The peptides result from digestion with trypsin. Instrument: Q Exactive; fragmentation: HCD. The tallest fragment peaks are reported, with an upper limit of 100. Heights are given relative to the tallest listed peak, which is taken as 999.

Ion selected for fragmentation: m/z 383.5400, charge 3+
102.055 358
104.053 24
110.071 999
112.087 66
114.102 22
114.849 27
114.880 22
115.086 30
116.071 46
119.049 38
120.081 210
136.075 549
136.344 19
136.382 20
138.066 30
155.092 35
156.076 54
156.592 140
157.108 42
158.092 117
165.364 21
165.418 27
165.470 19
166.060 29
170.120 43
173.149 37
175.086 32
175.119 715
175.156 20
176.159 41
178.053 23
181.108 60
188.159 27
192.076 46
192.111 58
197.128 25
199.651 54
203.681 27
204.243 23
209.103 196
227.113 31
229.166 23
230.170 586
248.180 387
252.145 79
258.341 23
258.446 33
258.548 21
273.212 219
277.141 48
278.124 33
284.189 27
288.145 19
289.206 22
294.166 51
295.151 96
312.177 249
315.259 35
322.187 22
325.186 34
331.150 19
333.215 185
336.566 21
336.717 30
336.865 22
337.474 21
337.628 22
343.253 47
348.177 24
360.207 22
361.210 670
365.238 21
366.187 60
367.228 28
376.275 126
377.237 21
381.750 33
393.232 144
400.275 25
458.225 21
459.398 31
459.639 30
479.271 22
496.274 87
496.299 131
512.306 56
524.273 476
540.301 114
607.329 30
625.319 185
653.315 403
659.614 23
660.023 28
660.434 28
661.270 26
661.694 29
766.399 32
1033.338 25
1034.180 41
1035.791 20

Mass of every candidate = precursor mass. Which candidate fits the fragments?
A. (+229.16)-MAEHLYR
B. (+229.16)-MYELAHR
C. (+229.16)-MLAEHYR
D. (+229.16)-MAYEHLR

B; (+229.16)-MYELAHR.

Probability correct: 99%
Ions assigned:
H immonium 110.071
y1 175.119
b1 361.210
tag ion 230.170
Y immonium 136.075
b2 524.273
b3 653.315
E immonium 102.055
y2 312.177
int AH 209.103
a1 333.215
a3 625.319
y2++ 156.592
y4 496.299
y1-NH3 158.092
y2-NH3 295.151
a2 496.274
R-NH3 immonium 112.087
int AH-CO 181.108
y3-NH3 366.187
y3++ 192.111
y2-H2O 294.166
y1-H2O 157.108
b4 766.399
y5-H2O 607.329
M immonium 104.053
int LAH 322.187
y4-NH3 479.271